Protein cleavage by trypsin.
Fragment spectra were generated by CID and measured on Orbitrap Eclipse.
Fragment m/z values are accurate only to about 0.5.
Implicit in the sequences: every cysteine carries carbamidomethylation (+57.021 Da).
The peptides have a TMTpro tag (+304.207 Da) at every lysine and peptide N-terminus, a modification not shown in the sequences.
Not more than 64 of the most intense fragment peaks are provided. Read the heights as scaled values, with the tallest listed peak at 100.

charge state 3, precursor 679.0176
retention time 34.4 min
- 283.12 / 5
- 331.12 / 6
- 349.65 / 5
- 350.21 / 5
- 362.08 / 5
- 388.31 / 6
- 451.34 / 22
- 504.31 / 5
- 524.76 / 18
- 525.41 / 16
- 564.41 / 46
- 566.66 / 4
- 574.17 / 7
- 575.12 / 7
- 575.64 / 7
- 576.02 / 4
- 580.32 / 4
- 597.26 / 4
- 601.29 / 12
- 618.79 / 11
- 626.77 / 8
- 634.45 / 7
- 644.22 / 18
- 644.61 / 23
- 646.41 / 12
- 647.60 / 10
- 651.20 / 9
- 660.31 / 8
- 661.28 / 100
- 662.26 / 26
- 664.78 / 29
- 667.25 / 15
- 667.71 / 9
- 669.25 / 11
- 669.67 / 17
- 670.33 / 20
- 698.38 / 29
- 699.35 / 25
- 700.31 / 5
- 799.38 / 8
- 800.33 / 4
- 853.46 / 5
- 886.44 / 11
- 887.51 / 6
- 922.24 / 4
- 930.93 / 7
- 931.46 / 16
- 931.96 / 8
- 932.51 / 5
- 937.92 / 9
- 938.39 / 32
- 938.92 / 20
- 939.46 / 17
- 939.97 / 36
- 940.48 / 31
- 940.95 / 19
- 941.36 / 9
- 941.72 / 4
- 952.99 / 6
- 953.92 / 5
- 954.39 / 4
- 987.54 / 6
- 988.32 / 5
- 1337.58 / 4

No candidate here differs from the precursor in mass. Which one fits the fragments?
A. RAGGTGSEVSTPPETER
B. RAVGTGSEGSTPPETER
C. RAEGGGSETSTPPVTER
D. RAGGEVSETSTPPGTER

C
Count of matched b and y ions: 3 for A, 1 for B, 16 for C and 3 for D.

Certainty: secure, 99%
Peak labels: 331.12 is b3^2+; 349.65 is y6^2+; 524.76 is b8^2+; 601.29 is y5; 618.79 is b10^2+; 644.22 is b3-17; 660.31 is b11-18^2+; 661.28 is b3; 662.26 is b3 iso1; 669.67 is b11^2+; 698.38 is y6; 799.38 is y7; 800.33 is y7 iso1; 886.44 is y8; 887.51 is y8 iso1; 931.46 is b16^2+; 987.54 is y9; 1337.58 is b11